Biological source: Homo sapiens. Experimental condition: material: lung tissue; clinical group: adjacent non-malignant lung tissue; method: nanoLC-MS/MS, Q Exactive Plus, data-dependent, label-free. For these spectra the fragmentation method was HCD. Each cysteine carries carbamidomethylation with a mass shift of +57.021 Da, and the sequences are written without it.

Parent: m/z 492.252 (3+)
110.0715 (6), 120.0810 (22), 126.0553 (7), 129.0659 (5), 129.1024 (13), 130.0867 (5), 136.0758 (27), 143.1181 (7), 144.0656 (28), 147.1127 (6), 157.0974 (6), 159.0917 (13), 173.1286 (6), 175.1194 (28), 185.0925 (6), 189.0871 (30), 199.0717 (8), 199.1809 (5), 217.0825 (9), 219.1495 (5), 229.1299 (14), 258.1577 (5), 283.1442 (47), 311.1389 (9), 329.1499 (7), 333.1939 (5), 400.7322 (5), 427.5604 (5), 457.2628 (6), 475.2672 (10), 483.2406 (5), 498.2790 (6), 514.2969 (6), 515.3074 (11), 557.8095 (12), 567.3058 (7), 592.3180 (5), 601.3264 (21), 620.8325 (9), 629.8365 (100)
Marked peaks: 175.1194 y1 +R | 515.3074 y4 +PSR | 258.1577 y4++ | 400.7322 y6++ +WV | 514.2969 y8++ +NL | 557.8095 y9++ +S | 601.3264 y10++ +S | 629.8365 y11++ +G | 217.0825 b2 +DT | 498.2790 y4-NH3 | 592.3180 y10-H2O++ | 620.8325 y11-H2O++ | 199.0717 b2-H2O | 189.0871 a2 | 157.0974 PS-CO internal | 185.0925 PS internal | 159.0917 imm W
Best hit: DTGSSNLWVPSRR (near certain, 99%)
Calculated monoisotopic mass: 1473.7324 Da; Matched intensity: 52%; Bonds covered: 7 of 12; Source protein: Napsin-A (NAPSA, O96009); Species: Homo sapiens; Neutral mass: 1473.734 Da